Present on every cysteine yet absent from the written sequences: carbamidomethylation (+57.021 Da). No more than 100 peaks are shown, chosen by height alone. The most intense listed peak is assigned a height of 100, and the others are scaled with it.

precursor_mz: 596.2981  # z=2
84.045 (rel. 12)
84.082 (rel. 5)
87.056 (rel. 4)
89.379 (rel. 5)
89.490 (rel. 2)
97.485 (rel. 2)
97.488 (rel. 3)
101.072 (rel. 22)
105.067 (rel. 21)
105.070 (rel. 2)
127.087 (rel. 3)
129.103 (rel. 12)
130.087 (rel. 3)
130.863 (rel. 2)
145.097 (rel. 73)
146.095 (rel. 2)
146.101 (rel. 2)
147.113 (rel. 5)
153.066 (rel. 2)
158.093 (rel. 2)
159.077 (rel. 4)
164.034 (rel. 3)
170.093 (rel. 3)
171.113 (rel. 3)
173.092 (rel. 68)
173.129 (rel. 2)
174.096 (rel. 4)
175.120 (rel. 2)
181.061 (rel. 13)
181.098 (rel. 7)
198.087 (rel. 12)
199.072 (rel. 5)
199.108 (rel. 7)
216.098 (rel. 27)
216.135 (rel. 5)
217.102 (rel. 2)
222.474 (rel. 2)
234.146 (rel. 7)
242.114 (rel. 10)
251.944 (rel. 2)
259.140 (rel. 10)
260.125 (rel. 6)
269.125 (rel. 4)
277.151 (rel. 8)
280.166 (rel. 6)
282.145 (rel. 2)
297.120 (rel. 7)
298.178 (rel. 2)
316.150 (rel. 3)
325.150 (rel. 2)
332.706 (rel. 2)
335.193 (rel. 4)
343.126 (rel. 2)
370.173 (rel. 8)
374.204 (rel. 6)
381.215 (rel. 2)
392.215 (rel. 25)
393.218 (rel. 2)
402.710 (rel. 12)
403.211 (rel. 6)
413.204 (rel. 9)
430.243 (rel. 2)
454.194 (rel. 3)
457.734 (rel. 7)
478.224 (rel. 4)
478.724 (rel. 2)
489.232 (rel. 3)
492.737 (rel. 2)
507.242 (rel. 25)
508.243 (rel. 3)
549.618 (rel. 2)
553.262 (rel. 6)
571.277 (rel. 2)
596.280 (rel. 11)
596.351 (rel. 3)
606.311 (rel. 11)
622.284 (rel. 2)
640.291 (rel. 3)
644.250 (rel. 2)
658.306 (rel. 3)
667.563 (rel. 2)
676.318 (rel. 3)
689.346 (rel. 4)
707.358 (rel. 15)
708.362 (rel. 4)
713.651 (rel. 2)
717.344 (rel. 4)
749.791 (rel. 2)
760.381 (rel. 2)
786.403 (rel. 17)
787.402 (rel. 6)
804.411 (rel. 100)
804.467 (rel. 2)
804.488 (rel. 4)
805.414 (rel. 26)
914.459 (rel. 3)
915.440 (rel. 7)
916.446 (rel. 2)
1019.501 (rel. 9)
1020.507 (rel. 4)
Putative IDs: {"TASQPTVDGTSK": "very high, 99%"}
Molecular formula: C48H82N14O21
Cleavages seen: 10 of 11
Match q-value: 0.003
Observed mass: 1190.582 Da
Cleavage: one end was not made by the enzyme
Explained peaks:
- 147.113: y1
- 234.146: y2
- 335.193: y3
- 392.215: y4
- 507.242: y5
- 606.311: y6
- 707.358: y7
- 804.411: y8
- 402.710: y8^2+
- 1019.501: y10
- 173.092: b2
- 260.125: b3
- 129.103: y1-18
- 130.087: y1-17
- 216.135: y2-18
- 374.204: y4-18
- 489.232: y5-18
- 689.346: y7-18
- 786.403: y8-18
- 914.459: y9-18
- 915.440: y9-17
- 457.734: y9-18^2+
- 242.114: b3-18
- 370.173: b4-18
- 145.097: a2
- 159.077: internal AS
- 171.113: internal PT-28
- 181.098: internal PT-18
- 198.087: internal SQ-18
- 199.108: internal PT
- 216.098: internal SQ
- 280.166: internal PTV-18
- 298.178: internal PTV
- 316.150: internal TVD
- 413.204: internal PTVD
- 571.277: internal PTVDGT
- 84.045: imm(Q-17)
- 84.082: imm(K-17)
- 101.072: imm(Q)
- 146.101: a2 M+1
- 174.096: b2 M+1
- 217.102: internal SQ M+1
- 393.218: y4 M+1
- 403.211: y8^2+ M+1
- 508.243: y5 M+1
- 708.362: y7 M+1
- 787.402: y8-18 M+1
- 805.414: y8 M+1
- 916.446: y9-17 M+1
- 1020.507: y10 M+1

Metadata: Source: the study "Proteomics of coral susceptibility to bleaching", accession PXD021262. The sample: organism: Montipora capitata; material: coral tissue and skeletal matrix. Enzymatic digestion was performed using trypsin. Note that the data were acquired on Q Exactive with HCD fragmentation.